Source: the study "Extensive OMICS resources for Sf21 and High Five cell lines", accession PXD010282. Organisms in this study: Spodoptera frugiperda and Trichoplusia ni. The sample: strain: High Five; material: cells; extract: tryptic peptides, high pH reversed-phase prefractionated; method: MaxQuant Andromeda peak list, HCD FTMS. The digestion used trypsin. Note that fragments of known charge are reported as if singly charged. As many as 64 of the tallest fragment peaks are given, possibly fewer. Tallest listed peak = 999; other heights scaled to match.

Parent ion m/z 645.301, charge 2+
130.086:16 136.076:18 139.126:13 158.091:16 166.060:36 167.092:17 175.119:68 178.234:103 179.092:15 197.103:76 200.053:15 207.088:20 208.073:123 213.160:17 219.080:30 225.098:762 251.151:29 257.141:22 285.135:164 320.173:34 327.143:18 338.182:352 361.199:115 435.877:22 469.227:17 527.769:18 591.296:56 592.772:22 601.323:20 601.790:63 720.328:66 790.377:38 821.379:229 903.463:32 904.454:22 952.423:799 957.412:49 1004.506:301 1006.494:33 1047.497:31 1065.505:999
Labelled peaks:
| m/z | ion |
|---|---|
| 175.12 | y1 +R |
| 361.20 | y2 +W |
| 591.30 | y4 +TE |
| 720.33 | y5 +E |
| 821.38 | y6 +T |
| 952.42 | y7 +M |
| 1065.51 | y8 +L |
| 601.79 | y9 2+ +H |
| 225.10 | b2 +SH |
| 338.18 | b3 +L |
| 469.23 | b4 +M |
| 158.09 | y1-NH3 |
| 1047.50 | y8-H2O |
| 592.77 | y9-H2O 2+ |
| 207.09 | b2-H2O |
| 320.17 | b3-H2O |
| 197.10 | a2 |
| 251.15 | internal HL |
Match: SHLMTETEWR
Reliability: firm
Modifications: none | Monoisotopic mass: 1288.5870 Da